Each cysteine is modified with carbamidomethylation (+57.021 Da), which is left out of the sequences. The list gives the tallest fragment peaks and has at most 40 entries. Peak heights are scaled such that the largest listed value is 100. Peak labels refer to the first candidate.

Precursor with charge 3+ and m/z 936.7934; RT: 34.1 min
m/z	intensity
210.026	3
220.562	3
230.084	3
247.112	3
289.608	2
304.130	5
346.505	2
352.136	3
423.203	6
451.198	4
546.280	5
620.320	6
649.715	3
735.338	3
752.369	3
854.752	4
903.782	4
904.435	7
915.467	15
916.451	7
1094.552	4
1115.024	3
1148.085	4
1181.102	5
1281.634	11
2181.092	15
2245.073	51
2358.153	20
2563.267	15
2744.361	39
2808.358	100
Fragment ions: 2808.358 (p), 2245.073 (y21), 2358.153 (y22), 1281.634 (y24++), 620.320 (y5), 423.203 (a4), 304.130 (b3), 546.280 (y9++), 1094.552 (y20++), 451.198 (b4), 854.752 (y24+++), 247.112 (b2), 752.369 (y13++), 735.338 (y6)
First choice: VM(ox)GFIGGTSDRPAPISDKEVDAIM(ox)NR, probability 90%
Mods: oxidation on M2 and oxidation on M24
Chemical formula: C118H194N34O41S2
Calculated mass: 2807.3582 Da
Explained intensity: 63%
Bonds covered: 9 of 25
Neutral mass: 2807.358 Da
Order not fixed by the main ion series: V1-M2, G7-A13, P14-D17, K18-V20, A22-R26

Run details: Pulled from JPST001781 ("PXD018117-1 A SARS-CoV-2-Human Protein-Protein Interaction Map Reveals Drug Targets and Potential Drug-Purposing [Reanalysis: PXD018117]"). Tagged SARS-CoV-2 proteins expressed in human cells, affinity purified with interacting host proteins, digested and analysed by LC-MS/MS on a Q Exactive Plus; results processed with MaxQuant. Proteolytic enzyme: trypsin. Run on Q Exactive Plus.